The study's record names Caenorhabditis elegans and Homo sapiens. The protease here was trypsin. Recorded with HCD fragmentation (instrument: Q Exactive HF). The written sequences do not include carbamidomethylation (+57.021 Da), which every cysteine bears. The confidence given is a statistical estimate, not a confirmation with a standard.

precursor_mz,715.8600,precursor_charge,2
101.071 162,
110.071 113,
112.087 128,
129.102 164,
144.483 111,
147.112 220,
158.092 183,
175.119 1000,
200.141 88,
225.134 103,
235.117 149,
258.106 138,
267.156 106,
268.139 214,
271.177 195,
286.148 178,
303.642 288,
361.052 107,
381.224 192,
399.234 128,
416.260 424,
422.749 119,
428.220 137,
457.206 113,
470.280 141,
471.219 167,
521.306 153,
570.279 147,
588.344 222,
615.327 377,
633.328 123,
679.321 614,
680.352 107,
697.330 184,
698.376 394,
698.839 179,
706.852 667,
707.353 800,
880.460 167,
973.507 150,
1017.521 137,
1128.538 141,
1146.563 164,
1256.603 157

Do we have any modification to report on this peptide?
No reportable modification.

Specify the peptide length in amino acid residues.
Residues: 11.

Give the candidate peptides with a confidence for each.
QREHYEATIQR
Chance of being right: 0.99

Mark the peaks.
175.119 = y1, 416.260 = y3, 588.344 = y5, 880.460 = y7, 1017.521 = y8, 1146.563 = y9, 1128.538 = b9, 1256.603 = b10, 158.092 = y1-NH3, 286.148 = y2-NH3, 399.234 = y3-NH3, 267.156 = b2-H2O, 268.139 = b2-NH3, 101.071 = a1, 706.852 = prec-H2O++, 707.353 = prec-NH3++, 110.071 = imm. H, 112.087 = imm. R-NH3

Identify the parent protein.
Centrosomal protein of 131 kDa (CEP131, Q9UPN4, Homo sapiens), residues 619 to 629.

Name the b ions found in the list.
b9 and b10.